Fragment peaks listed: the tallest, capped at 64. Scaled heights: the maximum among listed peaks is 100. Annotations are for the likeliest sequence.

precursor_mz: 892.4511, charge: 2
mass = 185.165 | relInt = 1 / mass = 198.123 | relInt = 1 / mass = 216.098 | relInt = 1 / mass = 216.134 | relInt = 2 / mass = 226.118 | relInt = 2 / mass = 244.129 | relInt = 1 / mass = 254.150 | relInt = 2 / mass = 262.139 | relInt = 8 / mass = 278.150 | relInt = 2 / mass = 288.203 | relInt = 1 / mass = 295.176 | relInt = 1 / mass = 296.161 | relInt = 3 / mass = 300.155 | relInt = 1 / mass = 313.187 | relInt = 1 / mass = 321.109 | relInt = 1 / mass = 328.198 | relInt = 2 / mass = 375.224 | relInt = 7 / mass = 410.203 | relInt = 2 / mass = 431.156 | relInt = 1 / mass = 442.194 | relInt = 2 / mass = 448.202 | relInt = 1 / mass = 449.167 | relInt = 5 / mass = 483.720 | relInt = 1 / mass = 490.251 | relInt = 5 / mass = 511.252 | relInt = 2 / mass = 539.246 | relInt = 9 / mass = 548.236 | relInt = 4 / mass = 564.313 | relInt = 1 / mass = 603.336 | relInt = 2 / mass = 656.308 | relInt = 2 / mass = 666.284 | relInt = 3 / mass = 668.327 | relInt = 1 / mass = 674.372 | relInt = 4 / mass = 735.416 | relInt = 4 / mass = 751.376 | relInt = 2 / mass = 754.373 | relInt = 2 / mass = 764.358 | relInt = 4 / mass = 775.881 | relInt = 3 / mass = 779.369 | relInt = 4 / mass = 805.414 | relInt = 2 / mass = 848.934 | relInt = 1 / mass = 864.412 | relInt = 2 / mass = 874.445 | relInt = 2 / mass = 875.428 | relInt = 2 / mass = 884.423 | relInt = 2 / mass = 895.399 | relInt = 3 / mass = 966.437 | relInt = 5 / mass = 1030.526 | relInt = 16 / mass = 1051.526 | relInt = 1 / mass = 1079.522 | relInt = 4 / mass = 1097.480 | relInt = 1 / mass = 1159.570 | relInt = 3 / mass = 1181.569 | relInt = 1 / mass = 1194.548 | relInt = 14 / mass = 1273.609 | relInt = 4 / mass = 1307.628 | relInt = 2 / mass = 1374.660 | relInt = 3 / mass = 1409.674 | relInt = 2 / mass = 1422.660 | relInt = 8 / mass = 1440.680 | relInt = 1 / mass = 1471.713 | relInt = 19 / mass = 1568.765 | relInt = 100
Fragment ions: 262.139 y2 +DK, 375.224 y3 +L, 490.251 y4 +D, 603.336 y5 +L, 674.372 y6 +A, 805.414 y7 +M, 1030.526 y9 +PQ, 1159.570 y10 +E, 1273.609 y11 +N, 1374.660 y12 +T, 1471.713 y13 +P, 1568.765 y14 +P, 848.934 y15 2+ +K, 216.134 b2 +SK, 313.187 b3 +P, 754.373 b7, 1181.569 b11, 1409.674 b13 +LD, 244.129 y2-H2O, 775.881 y14-H2O 2+, 198.123 b2-H2O, 295.176 b3-H2O, 296.161 b3-NH3, 216.098 internal TN, 226.118 internal PQ, 300.155 internal ALD, 410.203 internal PPTN, 442.194 internal PTNE, 539.246 internal PPTNE, 656.308 internal PQMALD
Ranked matches:
* SKPPTNEPQMALDLDK	0.99
Molecular formula: C76H126N20O27S
Precursor error: +3.1 ppm
Matched intensity: 70%
Bonds covered: 13 of 15
Protein's organism: Saccharomyces cerevisiae
Specificity: one end was not made by the enzyme

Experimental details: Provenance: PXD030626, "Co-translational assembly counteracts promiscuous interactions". Organism of origin: Saccharomyces cerevisiae. Recorded for this sample: material: affinity pull-down eluate. Enzymatic digestion was performed using trypsin. Measured on Orbitrap Fusion Lumos. Peaks come from MaxQuant's processed lists, in which most multiply charged fragments are given as 1+.